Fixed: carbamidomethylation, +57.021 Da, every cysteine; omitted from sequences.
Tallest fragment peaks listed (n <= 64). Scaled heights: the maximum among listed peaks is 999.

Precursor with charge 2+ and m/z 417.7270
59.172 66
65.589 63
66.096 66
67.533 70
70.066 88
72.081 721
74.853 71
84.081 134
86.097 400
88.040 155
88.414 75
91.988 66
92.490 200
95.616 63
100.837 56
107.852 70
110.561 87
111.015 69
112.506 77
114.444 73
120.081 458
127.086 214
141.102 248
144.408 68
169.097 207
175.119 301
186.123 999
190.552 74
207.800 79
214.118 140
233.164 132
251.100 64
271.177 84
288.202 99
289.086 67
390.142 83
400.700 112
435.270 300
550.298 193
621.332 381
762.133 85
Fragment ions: 175.119 -> y1 | 288.202 -> y2 | 435.270 -> y3 | 550.298 -> y4 | 621.332 -> y5 | 214.118 -> b2 | 271.177 -> y2-NH3 | 186.123 -> a2 | 72.081 -> immonium V | 86.097 -> immonium L/I | 88.040 -> immonium D | 120.081 -> immonium F
Leading candidate: NVADFIR - high
Modified residues: none
Calculated monoisotopic mass: 833.4396 Da
Error: -0.1 ppm
Backbone bonds with an ion: 5 of 6

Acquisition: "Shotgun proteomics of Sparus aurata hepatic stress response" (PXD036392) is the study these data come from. The sample analysed here came from Sparus aurata. Conditions of this sample: material: liver; trial: overcrowding; time: 54 days. enzyme=trypsin. Measurements were performed with Q Exactive as the instrument.